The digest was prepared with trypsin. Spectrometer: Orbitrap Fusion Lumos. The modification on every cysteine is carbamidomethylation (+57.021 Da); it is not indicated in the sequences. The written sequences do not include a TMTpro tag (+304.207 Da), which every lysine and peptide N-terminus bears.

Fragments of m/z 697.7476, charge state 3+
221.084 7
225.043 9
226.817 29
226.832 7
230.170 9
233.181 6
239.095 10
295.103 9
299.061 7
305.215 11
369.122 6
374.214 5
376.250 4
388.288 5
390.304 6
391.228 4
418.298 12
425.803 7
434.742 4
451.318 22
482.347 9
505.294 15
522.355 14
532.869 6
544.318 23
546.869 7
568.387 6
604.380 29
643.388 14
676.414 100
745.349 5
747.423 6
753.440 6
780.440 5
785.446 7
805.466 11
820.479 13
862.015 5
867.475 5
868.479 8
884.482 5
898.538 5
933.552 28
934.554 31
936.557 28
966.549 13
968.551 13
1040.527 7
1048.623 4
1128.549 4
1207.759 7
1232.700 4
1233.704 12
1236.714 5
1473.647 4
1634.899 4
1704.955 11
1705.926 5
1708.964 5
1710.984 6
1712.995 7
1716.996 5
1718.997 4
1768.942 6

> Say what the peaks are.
{"y1 +K": 451.32, "y2 +A": 522.36, "y5 +SM[Oxidation]Q": 884.48, "y7 +ED": 1128.55, "b1 +I": 418.30, "b2²⁺ +K": 425.80, "b3²⁺ +I": 482.35, "b4²⁺ +E": 546.87, "b5 +D": 1207.76, "b5²⁺": 604.38, "b8²⁺ +SM[Oxidation]Q": 785.45, "y5-CH4SO": 820.48, "a1": 390.30, "p-CH4SO³⁺": 676.41, "intact tag": 305.22}

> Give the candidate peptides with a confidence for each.
IKIEDSM[Oxidation]QAK, 99%

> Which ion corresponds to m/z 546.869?
m/z 546.869 is labelled b4²⁺, which refers to the first 4 residues (IKIE), charge 2+.